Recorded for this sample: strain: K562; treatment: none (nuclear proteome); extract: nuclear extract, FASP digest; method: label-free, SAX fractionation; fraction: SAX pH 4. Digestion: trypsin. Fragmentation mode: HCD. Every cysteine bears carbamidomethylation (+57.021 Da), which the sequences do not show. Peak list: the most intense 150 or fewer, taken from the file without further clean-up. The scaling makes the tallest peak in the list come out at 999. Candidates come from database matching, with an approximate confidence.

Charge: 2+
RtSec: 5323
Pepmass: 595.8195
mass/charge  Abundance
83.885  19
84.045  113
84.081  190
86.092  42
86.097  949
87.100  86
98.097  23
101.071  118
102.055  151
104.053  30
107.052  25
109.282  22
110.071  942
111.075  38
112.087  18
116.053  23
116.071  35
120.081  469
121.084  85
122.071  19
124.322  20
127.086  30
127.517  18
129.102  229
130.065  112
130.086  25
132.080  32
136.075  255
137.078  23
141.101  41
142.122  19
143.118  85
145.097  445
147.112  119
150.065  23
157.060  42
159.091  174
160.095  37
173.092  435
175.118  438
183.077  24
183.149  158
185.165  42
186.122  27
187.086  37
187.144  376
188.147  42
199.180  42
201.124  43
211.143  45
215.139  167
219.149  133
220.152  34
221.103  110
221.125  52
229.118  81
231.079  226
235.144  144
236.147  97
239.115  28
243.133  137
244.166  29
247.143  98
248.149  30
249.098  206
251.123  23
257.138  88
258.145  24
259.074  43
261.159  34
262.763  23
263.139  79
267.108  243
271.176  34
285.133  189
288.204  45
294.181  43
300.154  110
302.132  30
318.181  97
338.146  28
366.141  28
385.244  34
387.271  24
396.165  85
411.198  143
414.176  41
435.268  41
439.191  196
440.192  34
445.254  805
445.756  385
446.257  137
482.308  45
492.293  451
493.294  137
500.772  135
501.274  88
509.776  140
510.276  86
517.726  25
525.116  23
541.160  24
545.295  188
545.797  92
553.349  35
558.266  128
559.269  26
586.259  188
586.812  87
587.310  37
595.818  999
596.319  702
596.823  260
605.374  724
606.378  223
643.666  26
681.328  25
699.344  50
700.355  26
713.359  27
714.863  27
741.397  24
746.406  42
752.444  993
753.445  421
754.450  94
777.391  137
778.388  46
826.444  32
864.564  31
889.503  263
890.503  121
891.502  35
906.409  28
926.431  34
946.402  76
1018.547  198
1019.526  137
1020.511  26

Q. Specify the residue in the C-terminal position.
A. Arginine, R.

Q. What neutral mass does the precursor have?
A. Take the m/z, subtract 1.00728, multiply what remains by 2, and you get 1189.624 Da.

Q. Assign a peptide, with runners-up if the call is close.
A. TAEHFLGFLR [0.99]

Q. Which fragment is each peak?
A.
84.045	immonium E-H2O
86.097	immonium L/I
87.100	immonium L/I isotope
102.055	immonium E
110.071	immonium H
111.075	immonium H isotope
112.087	immonium R-NH3
120.081	immonium F
121.084	immonium F isotope
145.097	a2
173.092	b2
175.118	y1
239.115	int(EH-CO)
249.098	int(EH-H2O)
257.138	int(HF-CO)
261.159	int(FL)
267.108	int(EH)
271.176	y2-NH3
285.133	int(HF)
288.204	y2
302.132	b3
318.181	int(FLG)
338.146	int(AEH)
396.165	int(EHF-H2O)
411.198	a4
414.176	int(EHF)
435.268	y3
439.191	b4
440.192	b4 isotope
445.254	y7++
445.756	y7++ isotope
446.257	y7++ 2nd isotope
492.293	y4
493.294	y4 isotope
500.772	y8-H2O++
501.274	y8-H2O++ isotope
509.776	y8++
510.276	y8++ isotope
545.295	y9++
545.797	y9++ isotope
558.266	a5
559.269	a5 isotope
586.259	b5
586.812	prec-H2O++
587.310	prec-H2O++ isotope
595.818	prec++
596.319	prec++ isotope
596.823	prec++ 2nd isotope
605.374	y5
606.378	y5 isotope
681.328	b6-H2O
699.344	b6
752.444	y6
753.445	y6 isotope
754.450	y6 2nd isotope
889.503	y7
890.503	y7 isotope
891.502	y7 2nd isotope
1018.547	y8

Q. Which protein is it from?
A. General transcription and DNA repair factor IIH helicase subunit XPD (ERCC2, P18074), residues 325 to 334.